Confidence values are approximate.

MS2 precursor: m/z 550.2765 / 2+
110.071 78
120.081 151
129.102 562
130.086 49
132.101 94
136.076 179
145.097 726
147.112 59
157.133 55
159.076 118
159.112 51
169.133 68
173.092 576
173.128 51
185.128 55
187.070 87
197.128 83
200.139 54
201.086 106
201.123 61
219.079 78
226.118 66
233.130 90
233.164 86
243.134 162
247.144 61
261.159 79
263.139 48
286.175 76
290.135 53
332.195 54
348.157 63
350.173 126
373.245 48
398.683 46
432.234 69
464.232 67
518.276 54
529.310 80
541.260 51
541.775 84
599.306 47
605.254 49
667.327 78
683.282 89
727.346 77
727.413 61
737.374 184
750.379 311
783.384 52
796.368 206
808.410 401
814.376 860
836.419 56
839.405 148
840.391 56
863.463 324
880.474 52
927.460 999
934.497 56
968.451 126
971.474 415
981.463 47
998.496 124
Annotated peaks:
m/z 132.10: y1
m/z 136.08: Y immonium
m/z 145.10: a2
m/z 157.13: int(AI-CO)
m/z 173.09: b2
m/z 173.13: int(IS-CO)
m/z 185.13: int(AI)
m/z 201.12: int(IS)
m/z 243.13: y2-H2O
m/z 286.18: b3
m/z 398.68: y6-H2O^2
m/z 432.23: y7-CH4SO^2
m/z 464.23: y7^2
m/z 518.28: precursor-CH4SO^2
m/z 529.31: b5
m/z 727.35: y5
m/z 750.38: y6-CH4SO
m/z 796.37: y6-H2O
m/z 814.38: y6
m/z 839.41: b7
m/z 863.46: y7-CH4SO
m/z 927.46: y7
m/z 934.50: y8-CH4SO
m/z 968.45: b8
m/z 981.46: y8-NH3
m/z 998.50: y8
Likeliest peptide: TAISRYM[Oxidation]EL
Conf.: 0.99
Other candidates: none
PTMs: oxidation on M7
Monoisotopic mass: 1098.5379 Da
Mass error: +0.5 ppm
Intensity explained: 59%
Bonds covered: 7 of 8
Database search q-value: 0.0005
Organism: Homo sapiens
Measured neutral mass: 1098.538 Da
Residues whose order the peaks leave open: Y6-M7

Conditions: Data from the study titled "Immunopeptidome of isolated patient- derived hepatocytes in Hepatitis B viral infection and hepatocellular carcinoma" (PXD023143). organism=Homo sapiens. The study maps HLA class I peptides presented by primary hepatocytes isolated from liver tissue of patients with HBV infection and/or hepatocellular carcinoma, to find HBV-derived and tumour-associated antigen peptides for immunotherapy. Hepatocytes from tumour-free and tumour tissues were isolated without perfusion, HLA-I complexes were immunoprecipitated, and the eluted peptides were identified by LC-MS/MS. Experimental condition: extract: HLA-I bound peptides (immunoprecipitation). These peptides were analyzed without prior protease digestion. Acquisition details: instrument Orbitrap Fusion Lumos, fragmentation HCD.